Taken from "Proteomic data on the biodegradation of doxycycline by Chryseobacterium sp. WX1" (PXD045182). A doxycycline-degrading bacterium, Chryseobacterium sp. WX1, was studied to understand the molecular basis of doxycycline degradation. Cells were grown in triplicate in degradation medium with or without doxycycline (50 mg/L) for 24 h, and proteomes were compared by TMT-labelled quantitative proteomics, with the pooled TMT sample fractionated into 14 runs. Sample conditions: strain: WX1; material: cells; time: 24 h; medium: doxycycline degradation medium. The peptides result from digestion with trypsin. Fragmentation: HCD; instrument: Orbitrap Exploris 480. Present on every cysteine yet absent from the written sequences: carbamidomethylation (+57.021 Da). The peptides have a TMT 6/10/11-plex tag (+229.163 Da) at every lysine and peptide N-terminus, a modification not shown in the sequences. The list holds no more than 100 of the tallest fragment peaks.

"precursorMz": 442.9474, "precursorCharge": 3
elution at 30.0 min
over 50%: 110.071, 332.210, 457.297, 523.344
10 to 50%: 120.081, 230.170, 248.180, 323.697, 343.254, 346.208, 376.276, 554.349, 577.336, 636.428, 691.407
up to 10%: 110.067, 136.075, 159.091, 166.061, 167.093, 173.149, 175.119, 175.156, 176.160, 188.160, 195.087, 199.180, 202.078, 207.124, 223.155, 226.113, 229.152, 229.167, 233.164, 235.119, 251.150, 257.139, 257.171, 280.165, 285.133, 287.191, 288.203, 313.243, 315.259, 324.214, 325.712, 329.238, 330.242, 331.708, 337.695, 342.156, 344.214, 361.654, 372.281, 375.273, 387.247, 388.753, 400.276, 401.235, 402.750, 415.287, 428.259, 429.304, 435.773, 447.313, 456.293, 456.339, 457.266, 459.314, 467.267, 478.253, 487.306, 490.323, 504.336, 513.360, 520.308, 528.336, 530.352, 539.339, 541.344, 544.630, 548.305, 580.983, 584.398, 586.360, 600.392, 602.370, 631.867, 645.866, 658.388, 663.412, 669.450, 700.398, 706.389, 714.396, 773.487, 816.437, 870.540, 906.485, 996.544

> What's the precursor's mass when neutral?
That works out to 1325.820 Da: (m/z − 1.00728) × 3.

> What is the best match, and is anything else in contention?
#1 LNPHLFK (0.99)

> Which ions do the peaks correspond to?
y1 376.276 | y2 523.344 | y3 636.428 | y4 773.487 | y4++ 387.247 | y5 870.540 | y5++ 435.773 | b1 343.254 | b2 457.297 | b3 554.349 | b4 691.407 | b4++ 346.208 | b5++ 402.750 | b4-NH3++ 337.695 | a1 315.259 | a2 429.304 | a4 663.412 | internal-PH-CO 207.124 | internal-HL-CO 223.155 | internal-PH 235.119 | internal-HL 251.150 | imm. H 110.071 | imm. F 120.081 | whole tag 230.170

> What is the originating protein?
Histidine kinase (EU348_16100, A0A411DQG4, Chryseobacterium indologenes), residues 67 to 73 (not unique: other genes encoding it, 4).

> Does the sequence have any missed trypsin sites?
None were missed.

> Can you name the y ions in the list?
y1, y2, y3, y4 and y5.

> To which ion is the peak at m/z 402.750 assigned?
It is b5++ at m/z 402.750: the first 5 residues (LNPHL), charge 2+.